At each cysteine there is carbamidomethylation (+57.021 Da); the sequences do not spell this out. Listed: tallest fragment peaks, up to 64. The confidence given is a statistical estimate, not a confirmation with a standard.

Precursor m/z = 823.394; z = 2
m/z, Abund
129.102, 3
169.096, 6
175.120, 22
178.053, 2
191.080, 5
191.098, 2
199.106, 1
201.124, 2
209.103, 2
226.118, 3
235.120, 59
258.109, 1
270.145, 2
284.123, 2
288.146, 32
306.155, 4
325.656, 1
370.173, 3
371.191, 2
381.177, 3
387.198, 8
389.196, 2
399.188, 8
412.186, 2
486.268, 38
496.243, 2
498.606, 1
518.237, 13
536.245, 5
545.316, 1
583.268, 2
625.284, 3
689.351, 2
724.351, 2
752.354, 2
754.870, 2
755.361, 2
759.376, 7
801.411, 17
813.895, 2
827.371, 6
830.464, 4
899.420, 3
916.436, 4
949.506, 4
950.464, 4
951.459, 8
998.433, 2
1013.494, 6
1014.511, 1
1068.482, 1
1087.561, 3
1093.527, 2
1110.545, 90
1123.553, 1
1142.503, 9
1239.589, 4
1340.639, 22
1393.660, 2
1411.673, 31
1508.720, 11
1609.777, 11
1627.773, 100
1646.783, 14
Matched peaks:
169.096	internal PA
175.120	y1
201.124	internal LS
235.120	b2
270.145	internal PAT
288.146	b3-H2O
306.155	b3
370.173	y3-NH3
387.198	y3
389.196	b4-H2O
399.188	internal PATE
486.268	y4
496.243	internal PATEP
518.237	b5-H2O
536.245	b5
625.284	internal PPDLSD
754.870	y14(2+)
801.411	y7
827.371	b8-H2O
899.420	y8-NH3
916.436	y8
1013.494	y9
1093.527	y10-NH3
1110.545	y10
1142.503	b11-H2O
1239.589	y11
1340.639	y12
1393.660	y13-H2O
1411.673	y13
1508.720	y14
Top hit: HPATEPPDLSDVPDR, probability 0.99
Molecular formula: C70H108N20O26
Matched intensity: 67%
Backbone bonds with an ion: 11 of 14
Source protein: Tricorn protease homolog (SRIMR7_24265, A0ABY3Z4S8)

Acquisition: The specimen is from Streptomyces rimosus subsp. rimosus. Experimental condition: material: cells. Digestion enzyme: trypsin. Instrument of acquisition: Q Exactive HF. The peak lists were processed by MaxQuant, which moves fragments of known charge to their 1+ m/z.